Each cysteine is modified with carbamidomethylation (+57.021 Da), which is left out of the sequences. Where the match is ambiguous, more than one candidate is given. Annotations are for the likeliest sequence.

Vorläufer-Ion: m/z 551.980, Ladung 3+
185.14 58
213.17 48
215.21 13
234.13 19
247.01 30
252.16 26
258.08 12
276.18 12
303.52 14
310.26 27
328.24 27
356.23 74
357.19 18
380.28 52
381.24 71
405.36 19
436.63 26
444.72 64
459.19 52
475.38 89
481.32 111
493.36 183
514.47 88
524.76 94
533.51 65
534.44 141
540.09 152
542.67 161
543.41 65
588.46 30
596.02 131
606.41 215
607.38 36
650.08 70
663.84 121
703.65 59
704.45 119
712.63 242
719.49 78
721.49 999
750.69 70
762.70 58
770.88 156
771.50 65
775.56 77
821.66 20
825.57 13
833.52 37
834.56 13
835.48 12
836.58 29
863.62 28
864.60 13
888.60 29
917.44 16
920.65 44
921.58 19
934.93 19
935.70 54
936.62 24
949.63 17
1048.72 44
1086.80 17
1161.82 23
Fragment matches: {"356.23": "y3", "493.36": "y4", "719.49": "y6", "833.52": "y7", "920.65": "y8", "596.02": "y11^2", "663.84": "y12^2", "721.49": "y13^2", "481.32": "y13^3", "770.88": "y14^2", "514.47": "y14^3", "213.17": "b2", "328.24": "b3", "821.66": "b8", "1161.82": "b11", "650.08": "b12^2", "750.69": "b14^2", "252.16": "y2-17", "712.63": "y13-18^2", "310.26": "b3-18", "185.14": "a2", "475.38": "y4-18 or y13-18^3", "524.76": "y9^2 or b10^2", "606.41": "y5 or b6", "357.19": "y3 iso1", "834.56": "y7 iso1", "921.58": "y8 iso1"}
Assignment: LVDK[Label:13C(6)15N(2)]AAQSNLIHSNK[Label:13C(6)15N(2)]
P(correct): 0.99
Alternative assignments: -
PTMs: a heavy SILAC label on K4 and a heavy SILAC label on K15
Formula: C58[13C]12H120N18[15N]4O23
Calculated mass: 1652.9181 Da
Intensity explained: 64%
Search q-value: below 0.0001
From protein: Small ribosomal subunit protein bS20 (rpsT, A6QHC8)
Organism: Staphylococcus aureus
Order not shown by the fragments: A5-Q7, S13-N14

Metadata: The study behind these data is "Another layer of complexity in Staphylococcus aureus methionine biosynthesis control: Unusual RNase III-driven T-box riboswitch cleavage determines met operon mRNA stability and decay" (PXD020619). In terms of species, the sample is from Staphylococcus aureus subsp. aureus str. Newman. The proteins were cleaved with trypsin. Expect fragment mass errors of up to 0.5 m/z.